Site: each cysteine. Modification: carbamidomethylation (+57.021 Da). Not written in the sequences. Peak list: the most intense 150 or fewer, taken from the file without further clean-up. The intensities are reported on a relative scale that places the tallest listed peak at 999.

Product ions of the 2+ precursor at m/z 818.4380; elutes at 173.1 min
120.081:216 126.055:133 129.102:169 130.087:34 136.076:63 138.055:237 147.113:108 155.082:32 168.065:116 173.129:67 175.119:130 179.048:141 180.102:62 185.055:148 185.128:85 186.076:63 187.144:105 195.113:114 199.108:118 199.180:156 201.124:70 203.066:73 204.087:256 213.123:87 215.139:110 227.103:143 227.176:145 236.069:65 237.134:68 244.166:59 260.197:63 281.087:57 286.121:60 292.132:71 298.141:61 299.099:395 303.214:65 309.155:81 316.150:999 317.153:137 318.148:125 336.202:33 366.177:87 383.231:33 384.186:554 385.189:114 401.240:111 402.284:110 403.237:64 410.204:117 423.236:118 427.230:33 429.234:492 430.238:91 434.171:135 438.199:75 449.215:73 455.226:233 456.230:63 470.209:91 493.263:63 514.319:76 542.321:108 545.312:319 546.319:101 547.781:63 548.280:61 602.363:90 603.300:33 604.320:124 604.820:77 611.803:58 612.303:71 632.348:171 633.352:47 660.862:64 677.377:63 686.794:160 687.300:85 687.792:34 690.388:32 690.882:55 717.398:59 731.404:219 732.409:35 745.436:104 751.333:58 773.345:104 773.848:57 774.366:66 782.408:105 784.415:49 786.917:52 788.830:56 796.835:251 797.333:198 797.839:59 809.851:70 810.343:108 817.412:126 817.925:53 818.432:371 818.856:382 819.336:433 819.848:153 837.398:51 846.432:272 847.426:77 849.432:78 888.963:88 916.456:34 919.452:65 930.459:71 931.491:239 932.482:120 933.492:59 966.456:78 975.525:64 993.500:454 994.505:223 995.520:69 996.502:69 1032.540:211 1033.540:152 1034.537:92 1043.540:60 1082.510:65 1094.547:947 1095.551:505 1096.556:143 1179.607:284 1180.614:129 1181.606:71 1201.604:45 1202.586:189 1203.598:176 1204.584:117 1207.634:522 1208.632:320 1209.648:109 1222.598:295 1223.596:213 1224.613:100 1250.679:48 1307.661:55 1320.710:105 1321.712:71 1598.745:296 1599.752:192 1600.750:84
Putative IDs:
- SDLLLTFDEAEVRK (firm, 99%)
PTMs: none; Chemical formula: C72H118N18O25; Error: +6.0 ppm; Explained intensity: 37%; Bond coverage: 11 of 13; Protein: Vinculin (VCL, P18206); Location: 120-133; Protein's organism: Homo sapiens; Precursor neutral mass: 1634.861 Da; Stretches of unproven order: S1-D2, A10-E11
Annotated peaks:
y1: 147.113
y2: 303.214
y3: 402.284
y5: 602.363
y6: 731.404
y7: 846.432
y8: 993.500
y9: 1094.547
y9²⁺: 547.781
y10: 1207.634
y10²⁺: 604.320
y11: 1320.710
y11²⁺: 660.862
y12²⁺: 717.398
b2: 203.066
b3: 316.150
b4: 429.234
b5: 542.321
y1-H2O: 129.102
y1-NH3: 130.087
b2-H2O: 185.055
b3-H2O: 298.141
a4: 401.240
parent²⁺: 818.432
imm. F: 120.081
b3 M+1: 317.153
b4 M+1: 430.238
y9²⁺ M+1: 548.280
y10²⁺ M+1: 604.820
y6 M+1: 732.409
y8 M+1: 994.505
y9 M+1: 1095.551
y9 M+2: 1096.556
y10 M+1: 1208.632
y11 M+1: 1321.712

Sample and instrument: Sample organism: Homo sapiens. The sample: material: peripheral blood mononuclear cell nuclear extract; treatment: none (nuclear proteome); extract: nuclear extract, FASP digest; method: label-free, UPS2 spike-in. Peptide fragmentation: HCD.